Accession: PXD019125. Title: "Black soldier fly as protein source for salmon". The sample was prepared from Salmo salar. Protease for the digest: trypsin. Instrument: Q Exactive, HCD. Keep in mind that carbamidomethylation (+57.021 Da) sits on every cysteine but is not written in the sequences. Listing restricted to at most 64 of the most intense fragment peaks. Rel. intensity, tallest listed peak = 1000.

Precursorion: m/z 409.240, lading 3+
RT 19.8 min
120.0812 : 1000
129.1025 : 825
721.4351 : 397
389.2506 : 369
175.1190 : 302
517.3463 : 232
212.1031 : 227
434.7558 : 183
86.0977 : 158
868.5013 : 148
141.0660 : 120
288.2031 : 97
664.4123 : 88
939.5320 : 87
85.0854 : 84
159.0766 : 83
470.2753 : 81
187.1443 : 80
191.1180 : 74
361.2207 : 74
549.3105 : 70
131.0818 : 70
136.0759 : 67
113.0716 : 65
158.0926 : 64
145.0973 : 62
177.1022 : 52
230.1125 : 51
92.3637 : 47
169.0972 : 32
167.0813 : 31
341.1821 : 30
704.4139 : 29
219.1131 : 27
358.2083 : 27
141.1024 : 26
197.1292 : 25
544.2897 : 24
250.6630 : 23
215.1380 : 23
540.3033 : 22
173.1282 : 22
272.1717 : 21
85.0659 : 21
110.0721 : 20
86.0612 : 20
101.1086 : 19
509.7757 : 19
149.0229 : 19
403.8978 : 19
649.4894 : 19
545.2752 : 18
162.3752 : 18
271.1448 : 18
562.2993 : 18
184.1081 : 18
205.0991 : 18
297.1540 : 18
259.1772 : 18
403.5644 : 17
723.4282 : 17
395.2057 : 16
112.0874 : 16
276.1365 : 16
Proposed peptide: KGTAFGFKTLR
Confidence: almost certain
Modifications: none
Monoisotopic mass: 1224.6979 Da
Intensity explained: 74%
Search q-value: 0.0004
Measured neutral mass: 1224.698 Da
Stretches of unproven order: G2-T3
Peak labels:
y1: 175.1190
y2: 288.2031
y3: 389.2506
y4: 517.3463
y4(2+): 259.1772
y5: 664.4123
y6: 721.4351
y6(2+): 361.2207
y7: 868.5013
y7(2+): 434.7558
y8(2+): 470.2753
y10(2+): 549.3105
b4: 358.2083
b6: 562.2993
y1-17: 158.0926
y4-17(2+): 250.6630
y6-17: 704.4139
y10-18(2+): 540.3033
b2-17: 169.0972
b4-17: 341.1821
b6-18: 544.2897
b6-17: 545.2752
a1: 101.1086
prec-17(3+): 403.5644
internal-GT-28: 131.0818
internal-GT-18: 141.0660
internal-GT: 159.0766
internal-FG-28: 177.1022
internal-TL-28: 187.1443
internal-AF-28: 191.1180
internal-TL-18: 197.1292
internal-FG: 205.0991
internal-GTA-18: 212.1031
internal-TL: 215.1380
internal-AF: 219.1131
internal-GTA: 230.1125
internal-AFG: 276.1365
L/I immonium: 86.0977
R-17 immonium: 112.0874
F immonium: 120.0812
prec-17(3+) 13C: 403.8978